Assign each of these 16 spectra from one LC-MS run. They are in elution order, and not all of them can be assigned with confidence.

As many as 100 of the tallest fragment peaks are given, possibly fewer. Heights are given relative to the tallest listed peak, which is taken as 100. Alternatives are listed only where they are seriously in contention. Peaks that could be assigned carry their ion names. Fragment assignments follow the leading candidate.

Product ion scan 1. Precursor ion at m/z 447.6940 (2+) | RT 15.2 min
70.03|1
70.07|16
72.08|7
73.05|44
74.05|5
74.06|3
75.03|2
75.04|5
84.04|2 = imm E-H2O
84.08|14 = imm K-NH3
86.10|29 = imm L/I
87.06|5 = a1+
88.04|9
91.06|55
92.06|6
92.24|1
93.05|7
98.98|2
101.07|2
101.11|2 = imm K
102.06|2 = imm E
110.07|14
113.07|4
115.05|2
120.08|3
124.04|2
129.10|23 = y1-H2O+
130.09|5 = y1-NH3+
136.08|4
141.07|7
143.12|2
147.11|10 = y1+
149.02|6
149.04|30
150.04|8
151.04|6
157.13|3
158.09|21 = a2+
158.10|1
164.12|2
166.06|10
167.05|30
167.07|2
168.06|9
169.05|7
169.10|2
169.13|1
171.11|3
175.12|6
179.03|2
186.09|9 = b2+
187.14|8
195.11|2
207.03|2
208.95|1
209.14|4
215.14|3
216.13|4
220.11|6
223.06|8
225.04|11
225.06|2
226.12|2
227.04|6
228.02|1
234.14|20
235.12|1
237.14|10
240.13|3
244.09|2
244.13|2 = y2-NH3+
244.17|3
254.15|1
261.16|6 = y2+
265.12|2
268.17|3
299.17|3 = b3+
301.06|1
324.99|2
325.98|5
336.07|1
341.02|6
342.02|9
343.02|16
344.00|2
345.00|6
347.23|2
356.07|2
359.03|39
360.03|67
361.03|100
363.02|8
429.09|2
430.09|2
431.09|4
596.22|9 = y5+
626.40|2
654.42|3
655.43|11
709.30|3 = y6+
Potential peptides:
  NALGC[+45.9877]ENK, 90%

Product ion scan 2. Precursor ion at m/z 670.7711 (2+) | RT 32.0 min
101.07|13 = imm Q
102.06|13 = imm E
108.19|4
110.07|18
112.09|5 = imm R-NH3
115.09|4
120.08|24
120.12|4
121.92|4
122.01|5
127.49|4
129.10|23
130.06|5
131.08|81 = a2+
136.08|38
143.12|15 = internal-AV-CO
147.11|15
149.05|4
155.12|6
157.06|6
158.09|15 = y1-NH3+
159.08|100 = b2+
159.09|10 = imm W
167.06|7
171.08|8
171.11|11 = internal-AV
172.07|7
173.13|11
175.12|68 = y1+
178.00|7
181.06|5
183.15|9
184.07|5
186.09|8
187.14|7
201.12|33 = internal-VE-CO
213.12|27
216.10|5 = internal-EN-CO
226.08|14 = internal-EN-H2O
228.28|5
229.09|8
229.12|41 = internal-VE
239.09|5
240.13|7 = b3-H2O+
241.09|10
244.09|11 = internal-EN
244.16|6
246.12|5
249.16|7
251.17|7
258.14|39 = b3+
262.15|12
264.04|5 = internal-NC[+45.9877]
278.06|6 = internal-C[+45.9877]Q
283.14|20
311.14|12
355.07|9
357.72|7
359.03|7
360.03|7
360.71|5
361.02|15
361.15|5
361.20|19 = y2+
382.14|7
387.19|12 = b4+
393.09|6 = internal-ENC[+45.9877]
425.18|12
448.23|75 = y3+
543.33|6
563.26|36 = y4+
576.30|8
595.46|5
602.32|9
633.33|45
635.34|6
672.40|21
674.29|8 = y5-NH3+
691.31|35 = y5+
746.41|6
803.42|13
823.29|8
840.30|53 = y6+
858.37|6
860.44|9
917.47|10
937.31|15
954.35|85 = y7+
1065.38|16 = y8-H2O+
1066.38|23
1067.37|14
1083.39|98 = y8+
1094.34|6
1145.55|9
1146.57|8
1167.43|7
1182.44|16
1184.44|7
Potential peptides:
  SAVENC[+45.9877]QDSWR, 90%

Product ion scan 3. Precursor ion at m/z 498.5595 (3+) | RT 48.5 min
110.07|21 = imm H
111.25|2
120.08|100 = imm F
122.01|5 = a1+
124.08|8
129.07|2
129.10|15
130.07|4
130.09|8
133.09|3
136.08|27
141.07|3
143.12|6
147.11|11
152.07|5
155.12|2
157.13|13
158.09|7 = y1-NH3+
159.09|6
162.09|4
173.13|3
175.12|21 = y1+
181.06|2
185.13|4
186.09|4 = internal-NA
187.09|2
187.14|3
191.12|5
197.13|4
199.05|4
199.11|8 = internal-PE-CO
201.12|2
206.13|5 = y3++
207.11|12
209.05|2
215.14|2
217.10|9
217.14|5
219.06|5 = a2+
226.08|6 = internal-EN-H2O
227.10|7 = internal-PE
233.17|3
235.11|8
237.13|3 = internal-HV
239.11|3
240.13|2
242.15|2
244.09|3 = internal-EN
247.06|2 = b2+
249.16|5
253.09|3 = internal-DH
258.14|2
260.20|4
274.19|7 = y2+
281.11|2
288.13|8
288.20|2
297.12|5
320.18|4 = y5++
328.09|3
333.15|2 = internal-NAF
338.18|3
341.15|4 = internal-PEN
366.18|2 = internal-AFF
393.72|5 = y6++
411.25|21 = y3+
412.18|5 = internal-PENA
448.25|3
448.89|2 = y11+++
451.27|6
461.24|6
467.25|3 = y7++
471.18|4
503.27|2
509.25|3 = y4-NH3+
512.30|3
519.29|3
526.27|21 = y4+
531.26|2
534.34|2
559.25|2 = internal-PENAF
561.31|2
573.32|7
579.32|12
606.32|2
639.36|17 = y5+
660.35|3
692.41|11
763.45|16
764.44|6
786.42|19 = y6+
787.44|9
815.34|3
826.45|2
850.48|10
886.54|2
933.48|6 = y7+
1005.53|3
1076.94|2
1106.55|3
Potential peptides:
  C[+45.9877]PENAFFLDHVR, 90%

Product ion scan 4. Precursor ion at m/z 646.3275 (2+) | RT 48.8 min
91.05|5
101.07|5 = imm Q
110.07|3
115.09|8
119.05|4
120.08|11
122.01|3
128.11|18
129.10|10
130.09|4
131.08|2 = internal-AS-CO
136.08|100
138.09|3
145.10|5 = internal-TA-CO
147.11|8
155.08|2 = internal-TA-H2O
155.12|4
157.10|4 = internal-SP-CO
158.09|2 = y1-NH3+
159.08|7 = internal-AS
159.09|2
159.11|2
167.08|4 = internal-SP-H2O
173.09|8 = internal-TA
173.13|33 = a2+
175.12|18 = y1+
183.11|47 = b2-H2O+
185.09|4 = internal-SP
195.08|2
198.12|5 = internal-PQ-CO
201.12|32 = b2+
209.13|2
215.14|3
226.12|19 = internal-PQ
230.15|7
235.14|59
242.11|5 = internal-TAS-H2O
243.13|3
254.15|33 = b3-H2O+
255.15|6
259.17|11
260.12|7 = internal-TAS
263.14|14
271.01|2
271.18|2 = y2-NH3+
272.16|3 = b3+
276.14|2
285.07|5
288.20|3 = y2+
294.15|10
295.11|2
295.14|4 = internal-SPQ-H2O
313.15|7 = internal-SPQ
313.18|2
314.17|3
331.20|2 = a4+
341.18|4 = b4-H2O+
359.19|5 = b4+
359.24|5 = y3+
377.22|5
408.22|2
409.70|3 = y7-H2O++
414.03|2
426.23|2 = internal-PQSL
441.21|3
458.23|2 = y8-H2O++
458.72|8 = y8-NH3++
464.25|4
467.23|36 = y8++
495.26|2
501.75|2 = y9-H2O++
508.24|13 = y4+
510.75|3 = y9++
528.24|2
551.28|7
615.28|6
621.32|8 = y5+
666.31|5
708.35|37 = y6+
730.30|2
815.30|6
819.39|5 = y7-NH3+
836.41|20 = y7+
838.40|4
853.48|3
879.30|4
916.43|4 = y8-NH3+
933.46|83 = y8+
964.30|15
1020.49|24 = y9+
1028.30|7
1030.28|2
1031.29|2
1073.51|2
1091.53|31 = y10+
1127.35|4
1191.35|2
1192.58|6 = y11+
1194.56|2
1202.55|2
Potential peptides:
  VTASPQSLC[+45.9877]ALR, 90%

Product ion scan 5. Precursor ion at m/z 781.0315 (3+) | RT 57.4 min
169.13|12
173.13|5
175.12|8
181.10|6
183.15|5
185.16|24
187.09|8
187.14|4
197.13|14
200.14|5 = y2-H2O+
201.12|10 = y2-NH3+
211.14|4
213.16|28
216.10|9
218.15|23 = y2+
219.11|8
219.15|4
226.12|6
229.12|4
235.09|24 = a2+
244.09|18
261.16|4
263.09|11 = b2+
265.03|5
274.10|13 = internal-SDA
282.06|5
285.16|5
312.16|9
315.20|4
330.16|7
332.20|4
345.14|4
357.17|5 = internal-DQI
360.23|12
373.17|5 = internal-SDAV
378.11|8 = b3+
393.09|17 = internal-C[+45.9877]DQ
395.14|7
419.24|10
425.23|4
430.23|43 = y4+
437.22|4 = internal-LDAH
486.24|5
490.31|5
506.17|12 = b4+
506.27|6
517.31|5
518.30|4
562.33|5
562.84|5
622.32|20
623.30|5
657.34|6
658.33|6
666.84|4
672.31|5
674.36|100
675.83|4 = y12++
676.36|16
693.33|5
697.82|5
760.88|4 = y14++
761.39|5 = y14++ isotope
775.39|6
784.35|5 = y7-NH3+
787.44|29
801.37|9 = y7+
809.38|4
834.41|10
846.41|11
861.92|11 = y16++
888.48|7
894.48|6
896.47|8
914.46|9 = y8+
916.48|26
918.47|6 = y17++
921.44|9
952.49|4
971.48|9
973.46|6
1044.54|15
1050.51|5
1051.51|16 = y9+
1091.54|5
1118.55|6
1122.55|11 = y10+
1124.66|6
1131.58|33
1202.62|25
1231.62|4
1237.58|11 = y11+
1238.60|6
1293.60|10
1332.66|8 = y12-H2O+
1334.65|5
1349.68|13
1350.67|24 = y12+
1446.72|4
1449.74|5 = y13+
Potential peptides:
  IC[+45.9877]DQISDAVLDAHLQQDPDAK, 90%

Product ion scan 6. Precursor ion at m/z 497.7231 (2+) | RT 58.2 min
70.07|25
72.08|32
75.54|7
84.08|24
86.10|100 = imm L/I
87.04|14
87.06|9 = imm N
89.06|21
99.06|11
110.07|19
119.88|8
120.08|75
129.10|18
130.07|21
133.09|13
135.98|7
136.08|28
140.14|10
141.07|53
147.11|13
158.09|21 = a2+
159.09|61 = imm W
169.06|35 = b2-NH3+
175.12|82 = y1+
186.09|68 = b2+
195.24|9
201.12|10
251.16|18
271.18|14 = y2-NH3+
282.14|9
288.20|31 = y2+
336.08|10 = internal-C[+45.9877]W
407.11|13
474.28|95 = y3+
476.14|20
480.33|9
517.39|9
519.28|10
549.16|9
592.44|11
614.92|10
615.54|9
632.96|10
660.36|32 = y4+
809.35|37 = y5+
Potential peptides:
  ANC[+45.9877]WWLR, 90%

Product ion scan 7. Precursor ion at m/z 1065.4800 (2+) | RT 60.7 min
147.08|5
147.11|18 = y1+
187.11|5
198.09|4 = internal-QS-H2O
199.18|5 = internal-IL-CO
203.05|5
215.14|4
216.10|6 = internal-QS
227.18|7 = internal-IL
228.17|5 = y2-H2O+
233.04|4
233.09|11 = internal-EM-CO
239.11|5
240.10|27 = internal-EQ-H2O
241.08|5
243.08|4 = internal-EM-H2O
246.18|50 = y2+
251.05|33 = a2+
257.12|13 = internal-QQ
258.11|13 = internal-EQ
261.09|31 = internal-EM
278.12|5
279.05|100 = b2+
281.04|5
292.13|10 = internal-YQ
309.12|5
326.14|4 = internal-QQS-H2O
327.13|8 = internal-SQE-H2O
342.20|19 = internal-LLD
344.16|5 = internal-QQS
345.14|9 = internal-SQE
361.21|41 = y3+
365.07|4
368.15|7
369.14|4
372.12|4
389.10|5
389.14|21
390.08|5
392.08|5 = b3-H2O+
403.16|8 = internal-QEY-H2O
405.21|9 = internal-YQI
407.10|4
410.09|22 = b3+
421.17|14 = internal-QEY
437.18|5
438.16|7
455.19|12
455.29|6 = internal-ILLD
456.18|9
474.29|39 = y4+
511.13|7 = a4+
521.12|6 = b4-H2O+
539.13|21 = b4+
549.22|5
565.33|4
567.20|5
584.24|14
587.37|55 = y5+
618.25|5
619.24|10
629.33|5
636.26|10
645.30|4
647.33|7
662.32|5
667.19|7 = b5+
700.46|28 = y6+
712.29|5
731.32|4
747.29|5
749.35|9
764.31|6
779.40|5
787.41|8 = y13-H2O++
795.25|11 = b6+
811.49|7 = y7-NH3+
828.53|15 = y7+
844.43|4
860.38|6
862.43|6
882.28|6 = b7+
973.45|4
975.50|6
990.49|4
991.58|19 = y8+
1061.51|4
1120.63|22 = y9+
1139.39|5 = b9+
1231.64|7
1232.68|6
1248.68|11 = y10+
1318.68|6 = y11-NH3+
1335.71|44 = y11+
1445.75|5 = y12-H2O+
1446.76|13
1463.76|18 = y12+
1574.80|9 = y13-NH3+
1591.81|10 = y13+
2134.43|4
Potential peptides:
  C[+45.9877]EMEQQSQEYQILLDVK, 90%

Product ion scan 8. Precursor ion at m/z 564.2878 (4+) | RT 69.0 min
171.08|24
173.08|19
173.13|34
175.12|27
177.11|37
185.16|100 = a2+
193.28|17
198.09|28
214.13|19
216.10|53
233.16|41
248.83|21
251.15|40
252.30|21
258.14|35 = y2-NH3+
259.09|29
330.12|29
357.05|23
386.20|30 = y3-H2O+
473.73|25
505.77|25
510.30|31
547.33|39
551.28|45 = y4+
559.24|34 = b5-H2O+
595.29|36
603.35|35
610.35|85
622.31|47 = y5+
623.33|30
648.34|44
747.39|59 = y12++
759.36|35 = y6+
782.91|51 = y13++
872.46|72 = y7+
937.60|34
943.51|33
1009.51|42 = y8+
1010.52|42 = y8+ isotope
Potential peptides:
  LVNTC[+45.9877]LAEELLHIHAFEQK, 90%

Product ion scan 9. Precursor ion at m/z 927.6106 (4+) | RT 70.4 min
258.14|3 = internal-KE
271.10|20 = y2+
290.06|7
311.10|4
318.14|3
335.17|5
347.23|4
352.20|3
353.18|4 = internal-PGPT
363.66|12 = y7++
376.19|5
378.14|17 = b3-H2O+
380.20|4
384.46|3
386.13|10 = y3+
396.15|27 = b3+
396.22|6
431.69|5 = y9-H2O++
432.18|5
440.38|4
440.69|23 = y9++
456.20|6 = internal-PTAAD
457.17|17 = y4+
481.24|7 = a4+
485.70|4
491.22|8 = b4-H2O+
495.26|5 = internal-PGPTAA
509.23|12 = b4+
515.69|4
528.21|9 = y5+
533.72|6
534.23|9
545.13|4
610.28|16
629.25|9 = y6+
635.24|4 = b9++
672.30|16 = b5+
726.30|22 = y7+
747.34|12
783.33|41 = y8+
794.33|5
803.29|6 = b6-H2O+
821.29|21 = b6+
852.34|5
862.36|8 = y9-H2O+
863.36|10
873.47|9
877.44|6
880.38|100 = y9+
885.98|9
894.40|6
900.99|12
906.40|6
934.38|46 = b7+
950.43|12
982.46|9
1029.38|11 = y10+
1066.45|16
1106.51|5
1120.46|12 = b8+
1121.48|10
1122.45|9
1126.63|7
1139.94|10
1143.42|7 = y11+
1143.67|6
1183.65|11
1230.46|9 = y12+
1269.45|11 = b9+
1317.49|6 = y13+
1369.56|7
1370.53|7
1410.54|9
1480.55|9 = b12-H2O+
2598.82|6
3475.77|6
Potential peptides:
  EEHLYC[+45.9877]IWC[+45.9877]GTAYEDKEDLSSNC[+45.9877]PGPTAADHD, 90%

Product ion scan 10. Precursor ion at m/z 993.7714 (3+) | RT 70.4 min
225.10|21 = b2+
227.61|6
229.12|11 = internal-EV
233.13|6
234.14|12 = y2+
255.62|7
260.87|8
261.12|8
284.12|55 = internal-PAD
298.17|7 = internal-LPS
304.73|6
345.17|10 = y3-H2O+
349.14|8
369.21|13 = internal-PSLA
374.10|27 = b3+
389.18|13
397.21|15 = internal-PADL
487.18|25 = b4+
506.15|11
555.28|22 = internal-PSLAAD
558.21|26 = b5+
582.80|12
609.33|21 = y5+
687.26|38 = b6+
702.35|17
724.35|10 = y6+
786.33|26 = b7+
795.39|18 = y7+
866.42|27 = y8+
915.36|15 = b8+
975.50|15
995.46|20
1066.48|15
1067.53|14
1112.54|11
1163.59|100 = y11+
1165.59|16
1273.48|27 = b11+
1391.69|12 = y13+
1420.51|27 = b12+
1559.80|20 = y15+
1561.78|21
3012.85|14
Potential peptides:
  SHC[+45.9877]IAEVENDEM[+15.9949]PADLPSLAADFVESK, 90%

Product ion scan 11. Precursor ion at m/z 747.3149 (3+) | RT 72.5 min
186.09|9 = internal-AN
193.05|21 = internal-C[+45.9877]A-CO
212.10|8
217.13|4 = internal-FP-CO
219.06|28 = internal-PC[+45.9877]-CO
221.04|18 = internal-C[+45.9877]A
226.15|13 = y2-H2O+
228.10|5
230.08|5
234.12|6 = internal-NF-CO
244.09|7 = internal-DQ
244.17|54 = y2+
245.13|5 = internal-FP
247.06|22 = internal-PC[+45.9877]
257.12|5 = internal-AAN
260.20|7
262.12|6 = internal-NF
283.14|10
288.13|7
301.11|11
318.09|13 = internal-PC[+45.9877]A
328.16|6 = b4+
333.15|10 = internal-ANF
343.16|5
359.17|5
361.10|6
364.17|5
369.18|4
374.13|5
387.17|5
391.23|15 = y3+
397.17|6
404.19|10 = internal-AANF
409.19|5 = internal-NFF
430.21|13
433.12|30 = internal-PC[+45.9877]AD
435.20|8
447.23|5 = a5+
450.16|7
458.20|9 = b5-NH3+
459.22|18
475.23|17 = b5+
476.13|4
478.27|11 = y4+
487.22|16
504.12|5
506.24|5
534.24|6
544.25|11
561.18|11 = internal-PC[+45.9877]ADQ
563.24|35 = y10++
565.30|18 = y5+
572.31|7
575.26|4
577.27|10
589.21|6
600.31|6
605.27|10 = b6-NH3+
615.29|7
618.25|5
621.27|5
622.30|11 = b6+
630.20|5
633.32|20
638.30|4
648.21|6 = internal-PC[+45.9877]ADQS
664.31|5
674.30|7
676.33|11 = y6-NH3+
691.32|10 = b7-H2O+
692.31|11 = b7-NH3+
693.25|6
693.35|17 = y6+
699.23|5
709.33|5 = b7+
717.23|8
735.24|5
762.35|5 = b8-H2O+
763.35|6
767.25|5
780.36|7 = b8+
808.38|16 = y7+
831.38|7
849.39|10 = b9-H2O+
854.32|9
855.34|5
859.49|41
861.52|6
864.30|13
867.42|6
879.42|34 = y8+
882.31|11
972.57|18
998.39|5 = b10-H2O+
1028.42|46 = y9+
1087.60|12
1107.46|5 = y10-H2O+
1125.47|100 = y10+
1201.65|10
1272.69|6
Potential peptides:
  AAANFFSASC[+45.9877]VPC[+45.9877]ADQSSFPK, 90%

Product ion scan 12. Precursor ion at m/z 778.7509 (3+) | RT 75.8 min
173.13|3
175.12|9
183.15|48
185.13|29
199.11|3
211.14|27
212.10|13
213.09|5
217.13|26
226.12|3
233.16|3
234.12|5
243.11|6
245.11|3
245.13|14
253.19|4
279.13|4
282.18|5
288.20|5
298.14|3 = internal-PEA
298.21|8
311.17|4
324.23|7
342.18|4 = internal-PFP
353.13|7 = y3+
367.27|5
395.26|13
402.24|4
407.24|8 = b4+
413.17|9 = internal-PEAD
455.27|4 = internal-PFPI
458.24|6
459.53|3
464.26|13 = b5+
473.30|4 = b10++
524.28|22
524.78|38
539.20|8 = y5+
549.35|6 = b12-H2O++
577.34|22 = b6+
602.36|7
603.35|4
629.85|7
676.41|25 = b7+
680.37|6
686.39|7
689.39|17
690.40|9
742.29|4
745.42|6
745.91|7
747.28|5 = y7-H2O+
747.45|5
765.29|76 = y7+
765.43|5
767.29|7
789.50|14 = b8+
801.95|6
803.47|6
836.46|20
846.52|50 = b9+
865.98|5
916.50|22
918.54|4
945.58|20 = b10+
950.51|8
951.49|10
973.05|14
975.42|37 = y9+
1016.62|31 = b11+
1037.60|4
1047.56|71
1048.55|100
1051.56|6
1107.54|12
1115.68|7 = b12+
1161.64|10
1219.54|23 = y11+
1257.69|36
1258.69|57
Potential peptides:
  AVVHGIVLGVAVPFPIPEADGC[+45.9877]K, 90%
Probable second peptide in the scan: IALPLPNFSSLNLR [z=2] - y1+ = 175.12; b2+ = 185.13; y2+ = 288.20; b3+ = 298.21; b4+ = 395.26; y3+ = 402.24; y5+ = 602.36; y9+ = 1047.56; y11+ = 1257.69

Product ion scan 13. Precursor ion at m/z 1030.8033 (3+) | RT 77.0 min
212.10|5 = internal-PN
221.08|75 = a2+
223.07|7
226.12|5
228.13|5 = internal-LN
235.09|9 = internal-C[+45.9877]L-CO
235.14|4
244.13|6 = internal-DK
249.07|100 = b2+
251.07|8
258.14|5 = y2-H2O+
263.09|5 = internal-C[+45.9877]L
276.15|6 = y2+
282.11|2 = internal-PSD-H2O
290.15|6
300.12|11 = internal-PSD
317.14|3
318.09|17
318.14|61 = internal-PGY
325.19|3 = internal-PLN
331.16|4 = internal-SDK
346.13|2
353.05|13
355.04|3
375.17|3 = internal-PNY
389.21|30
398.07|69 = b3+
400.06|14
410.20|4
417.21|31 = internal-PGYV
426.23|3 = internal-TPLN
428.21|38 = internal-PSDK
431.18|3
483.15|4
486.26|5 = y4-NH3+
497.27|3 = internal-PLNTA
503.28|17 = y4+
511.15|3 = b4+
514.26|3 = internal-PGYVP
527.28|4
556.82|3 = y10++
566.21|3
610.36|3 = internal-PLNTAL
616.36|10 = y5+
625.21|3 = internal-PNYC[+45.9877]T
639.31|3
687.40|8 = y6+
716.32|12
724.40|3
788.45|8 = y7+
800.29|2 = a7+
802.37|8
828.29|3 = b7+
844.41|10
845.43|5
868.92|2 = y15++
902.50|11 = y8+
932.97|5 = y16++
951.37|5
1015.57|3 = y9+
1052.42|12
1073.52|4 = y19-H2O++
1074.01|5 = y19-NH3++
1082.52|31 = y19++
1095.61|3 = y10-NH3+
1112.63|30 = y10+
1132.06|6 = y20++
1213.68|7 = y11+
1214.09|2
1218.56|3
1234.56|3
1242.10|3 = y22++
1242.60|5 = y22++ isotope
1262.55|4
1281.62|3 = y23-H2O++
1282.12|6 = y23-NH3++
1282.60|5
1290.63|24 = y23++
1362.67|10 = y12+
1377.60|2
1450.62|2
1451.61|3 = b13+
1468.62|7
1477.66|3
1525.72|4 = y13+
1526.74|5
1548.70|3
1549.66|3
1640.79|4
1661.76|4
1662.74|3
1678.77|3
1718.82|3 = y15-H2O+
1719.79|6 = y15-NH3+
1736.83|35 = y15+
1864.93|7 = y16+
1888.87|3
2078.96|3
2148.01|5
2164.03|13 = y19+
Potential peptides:
  C[+45.9877]VC[+45.9877]LPGYVPSDKPNYC[+45.9877]TPLNTALNLEK, 90%

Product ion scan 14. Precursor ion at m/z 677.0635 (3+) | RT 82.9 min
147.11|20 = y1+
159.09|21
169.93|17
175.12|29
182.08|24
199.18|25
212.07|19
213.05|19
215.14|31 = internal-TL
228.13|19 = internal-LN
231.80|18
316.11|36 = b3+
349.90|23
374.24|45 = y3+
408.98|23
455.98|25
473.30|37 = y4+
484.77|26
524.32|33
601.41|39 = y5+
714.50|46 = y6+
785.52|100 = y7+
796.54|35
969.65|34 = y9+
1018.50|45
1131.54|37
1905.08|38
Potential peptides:
  EGEMTLKSALALAIKVLNK, 90%

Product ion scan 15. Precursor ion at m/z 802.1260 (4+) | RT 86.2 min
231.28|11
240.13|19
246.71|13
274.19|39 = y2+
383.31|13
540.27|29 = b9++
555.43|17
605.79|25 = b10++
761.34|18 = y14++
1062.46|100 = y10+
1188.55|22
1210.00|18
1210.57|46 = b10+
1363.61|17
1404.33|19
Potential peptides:
  DVMQNHLLQMLC[+45.9877]LVAMEKPASTDSDDVR, 60%
  something unlisted, 40%

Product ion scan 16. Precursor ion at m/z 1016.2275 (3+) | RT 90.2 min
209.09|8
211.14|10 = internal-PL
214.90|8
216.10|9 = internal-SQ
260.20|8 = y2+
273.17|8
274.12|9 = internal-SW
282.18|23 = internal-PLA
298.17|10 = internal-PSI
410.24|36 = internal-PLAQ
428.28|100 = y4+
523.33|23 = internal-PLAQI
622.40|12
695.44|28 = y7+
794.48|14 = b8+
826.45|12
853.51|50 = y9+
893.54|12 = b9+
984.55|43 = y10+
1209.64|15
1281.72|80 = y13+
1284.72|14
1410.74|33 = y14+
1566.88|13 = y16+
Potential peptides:
  GLTPLAQIVSWSQVGVEPSIMGTGPIPAIK, 90%

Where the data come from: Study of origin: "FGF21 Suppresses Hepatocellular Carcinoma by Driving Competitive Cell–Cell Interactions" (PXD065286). The material is from Canis lupus familiaris. Sample conditions: strain: MDCK; material: cells; genotype: FLAG-tagged ASK1 stable expression with tetracycline-inducible Scrib shRNA; extract: biotin switch, anti-FLAG immunoprecipitation of ASK1, trypsin digest. Peptides were generated by digestion with trypsin. Data acquired on Q Exactive.